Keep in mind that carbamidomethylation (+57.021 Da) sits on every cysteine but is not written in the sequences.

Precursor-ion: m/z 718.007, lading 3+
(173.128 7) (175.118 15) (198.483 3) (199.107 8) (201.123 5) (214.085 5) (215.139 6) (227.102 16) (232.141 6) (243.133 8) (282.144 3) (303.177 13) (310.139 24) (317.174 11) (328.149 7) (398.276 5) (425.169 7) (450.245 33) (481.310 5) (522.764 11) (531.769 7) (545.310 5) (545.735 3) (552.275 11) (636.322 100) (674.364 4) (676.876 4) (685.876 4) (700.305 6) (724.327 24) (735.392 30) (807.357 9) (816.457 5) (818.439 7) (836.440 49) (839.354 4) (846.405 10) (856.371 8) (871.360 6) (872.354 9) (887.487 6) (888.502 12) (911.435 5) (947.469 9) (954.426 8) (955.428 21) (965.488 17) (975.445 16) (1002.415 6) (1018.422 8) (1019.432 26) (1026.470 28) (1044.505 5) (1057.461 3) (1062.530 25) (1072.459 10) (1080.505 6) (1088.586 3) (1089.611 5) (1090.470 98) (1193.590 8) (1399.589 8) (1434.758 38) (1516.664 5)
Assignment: KGVLM(ox)GDEEDPETVWFAGR
Conf.: high
PTMs: oxidation on M5
Elemental formula: C94H142N24O32S
Intensity explained: 67%
Bond coverage: 13 of 18
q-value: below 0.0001
Order not fixed by the main ion series: K1-L4, G6-E8
Interpreted peaks:
636.32,y5
1090.47,b10
836.44,y7
450.25,y4
735.39,y6
1026.47,b10-CH4SO
1062.53,y9
310.14,PET-H2O internal
965.49,y8
227.10,PE internal
975.45,b9
175.12,y1
303.18,y3
522.76,y9-H2O^2
1072.46,b10-H2O
846.41,b8
947.47,y8-H2O
1399.59,b13-H2O
199.11,PE-CO internal
531.77,y9^2
173.13,TV-CO internal
328.15,PET internal
818.44,y7-H2O
700.31,b13-H2O^2
232.14,y2
545.31,b5
201.12,TV internal
481.31,b5-CH4SO
398.28,b4
1516.66,b14
545.74,b10^2

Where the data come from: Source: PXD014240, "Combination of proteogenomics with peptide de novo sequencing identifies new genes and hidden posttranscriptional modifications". The biological material was derived from Sordaria macrospora. Conditions of this sample: strain: R19027 (wild type); genotype: wild type; genome: PRJNA391581; material: mycelium; time: 7 days; medium: BMM liquid medium; method: trypsin digestion, pH 8. Digestion protease: trypsin.